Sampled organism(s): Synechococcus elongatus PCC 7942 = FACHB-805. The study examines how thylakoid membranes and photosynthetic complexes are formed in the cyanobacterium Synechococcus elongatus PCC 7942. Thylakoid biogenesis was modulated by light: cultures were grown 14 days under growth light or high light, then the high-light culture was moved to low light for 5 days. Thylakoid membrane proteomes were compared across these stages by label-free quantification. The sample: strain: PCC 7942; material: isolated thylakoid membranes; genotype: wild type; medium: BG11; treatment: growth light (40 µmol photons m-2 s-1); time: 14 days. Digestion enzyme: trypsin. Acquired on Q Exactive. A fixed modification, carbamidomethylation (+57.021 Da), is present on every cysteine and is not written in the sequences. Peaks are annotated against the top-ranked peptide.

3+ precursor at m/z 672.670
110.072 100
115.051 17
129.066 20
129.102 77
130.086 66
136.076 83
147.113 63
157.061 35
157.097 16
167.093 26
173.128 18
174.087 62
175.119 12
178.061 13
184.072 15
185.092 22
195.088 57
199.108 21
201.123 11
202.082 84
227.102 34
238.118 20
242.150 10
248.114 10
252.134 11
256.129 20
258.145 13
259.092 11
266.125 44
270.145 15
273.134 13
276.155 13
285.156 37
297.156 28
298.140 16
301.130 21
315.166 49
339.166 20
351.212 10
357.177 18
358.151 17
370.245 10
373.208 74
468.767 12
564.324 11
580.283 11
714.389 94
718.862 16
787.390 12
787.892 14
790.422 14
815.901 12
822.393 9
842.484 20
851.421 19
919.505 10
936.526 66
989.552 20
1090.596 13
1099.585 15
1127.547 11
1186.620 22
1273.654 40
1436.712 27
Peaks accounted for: 110.072 -> immonium H, 129.066 -> int. AG, 129.102 -> y1-H2O, 130.086 -> y1-NH3, 136.076 -> immonium Y, 147.113 -> y1, 167.093 -> int. GH-CO, 173.128 -> int. SL-CO, 174.087 -> a2, 184.072 -> b2-H2O, 195.088 -> int. GH, 199.108 -> int. PE-CO, 201.123 -> int. SL, 202.082 -> b2, 227.102 -> int. PE, 242.150 -> int. LAG, 258.145 -> y2-H2O, 266.125 -> int. AGH, 273.134 -> int. HY-CO, 276.155 -> y2, 297.156 -> b3-H2O, 298.140 -> b3-NH3, 301.130 -> int. HY, 315.166 -> b3, 358.151 -> int. GHY, 373.208 -> y3, 468.767 -> y8^2, 564.324 -> int. PNRPV, 580.283 -> b6, 718.862 -> y12^2, 787.390 -> y13^2, 787.892 -> y13^2 iso1, 815.901 -> y14^2, 822.393 -> b15^2, 851.421 -> y15^2, 919.505 -> y8-NH3, 936.526 -> y8, 1099.585 -> y9, 1186.620 -> y10, 1273.654 -> y11, 1436.712 -> y12
Best candidate: NSLAGHYSSYPNRPVPEK (99%)
Modifications: none; Formula: C89H134N26O28; Theoretical neutral mass: 2014.9861 Da; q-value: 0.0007; Peptide ends: one end was not made by the enzyme